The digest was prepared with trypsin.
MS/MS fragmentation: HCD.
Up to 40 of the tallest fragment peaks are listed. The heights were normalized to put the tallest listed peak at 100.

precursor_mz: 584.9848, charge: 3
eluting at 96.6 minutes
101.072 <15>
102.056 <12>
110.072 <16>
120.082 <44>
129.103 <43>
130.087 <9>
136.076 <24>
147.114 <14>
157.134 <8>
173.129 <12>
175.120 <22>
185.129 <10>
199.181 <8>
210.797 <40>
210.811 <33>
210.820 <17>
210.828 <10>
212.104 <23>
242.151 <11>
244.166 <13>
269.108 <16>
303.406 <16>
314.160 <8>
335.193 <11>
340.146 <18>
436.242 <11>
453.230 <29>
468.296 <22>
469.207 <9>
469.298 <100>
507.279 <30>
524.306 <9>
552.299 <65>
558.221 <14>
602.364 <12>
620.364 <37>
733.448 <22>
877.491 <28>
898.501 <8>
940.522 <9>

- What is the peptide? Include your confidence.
  - MHALVPNEQLLATSTK - 0.99

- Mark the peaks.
  101.072 → immonium Q
102.056 → immonium E
110.072 → immonium H
129.103 → y1-H2O
130.087 → y1-NH3
147.114 → y1
269.108 → b2
335.193 → y3
340.146 → b3
436.242 → y4
453.230 → b4
469.207 → internal PNEQ
507.279 → y5
524.306 → a5
552.299 → b5
620.364 → y6
733.448 → y7

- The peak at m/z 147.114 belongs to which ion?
  mz=147.114; ion=y1; description=the last residue (K), charge 1+